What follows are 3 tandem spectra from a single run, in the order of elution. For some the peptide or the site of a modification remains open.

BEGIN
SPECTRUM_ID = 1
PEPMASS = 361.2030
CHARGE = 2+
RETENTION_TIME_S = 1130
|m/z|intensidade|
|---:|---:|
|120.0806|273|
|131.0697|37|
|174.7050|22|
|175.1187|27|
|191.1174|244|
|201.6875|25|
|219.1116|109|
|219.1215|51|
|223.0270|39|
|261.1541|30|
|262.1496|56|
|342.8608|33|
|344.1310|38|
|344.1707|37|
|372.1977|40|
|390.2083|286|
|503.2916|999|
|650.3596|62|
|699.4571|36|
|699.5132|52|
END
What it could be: not identified

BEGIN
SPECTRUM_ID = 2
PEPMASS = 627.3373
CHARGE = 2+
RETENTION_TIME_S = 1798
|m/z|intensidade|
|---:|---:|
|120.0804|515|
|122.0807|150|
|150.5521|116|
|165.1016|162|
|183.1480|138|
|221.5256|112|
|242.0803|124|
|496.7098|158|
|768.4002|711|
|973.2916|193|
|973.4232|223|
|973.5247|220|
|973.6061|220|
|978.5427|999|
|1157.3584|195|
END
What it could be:
  FQPLFAQQFK (confidence 0.60)
Annotated peaks: 120.0804: Imm-F, 768.4002: y6, 978.5427: y8

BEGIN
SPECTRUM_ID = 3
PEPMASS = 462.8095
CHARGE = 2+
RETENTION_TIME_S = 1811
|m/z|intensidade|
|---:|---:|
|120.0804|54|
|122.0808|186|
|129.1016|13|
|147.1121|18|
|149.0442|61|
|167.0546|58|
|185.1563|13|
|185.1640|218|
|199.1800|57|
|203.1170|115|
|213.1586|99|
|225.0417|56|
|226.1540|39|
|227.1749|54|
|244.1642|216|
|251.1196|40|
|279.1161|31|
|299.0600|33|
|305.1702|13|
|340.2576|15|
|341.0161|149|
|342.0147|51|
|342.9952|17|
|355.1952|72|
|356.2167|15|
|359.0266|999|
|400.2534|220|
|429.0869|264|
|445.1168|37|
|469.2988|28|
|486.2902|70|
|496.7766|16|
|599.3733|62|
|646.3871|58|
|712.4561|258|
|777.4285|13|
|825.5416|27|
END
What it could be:
  VILLLEPK (confidence 0.98)
Modified residues: none; Intensity explained: 31%; Organism: Spironucleus salmonicida; Order not fixed by the main ion series: L5-E6
Annotated peaks: 129.1016: y1-H2O, 147.1121: y1, 185.1640: a2, 213.1586: b2, 226.1540: y2-H2O, 244.1642: y2, 340.2576: internal ILL, 355.1952: y3-H2O, 356.2167: internal LLE, 469.2988: internal LLLE, 486.2902: y4, 599.3733: y5, 712.4561: y6, 825.5416: y7

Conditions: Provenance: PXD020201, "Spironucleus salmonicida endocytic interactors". The sample material stems from Spironucleus salmonicida. Conditions of this sample: extract: native anti-HA co-immunoprecipitation eluate. The digestion used trypsin. The instrument in this experiment was Orbitrap Fusion Lumos.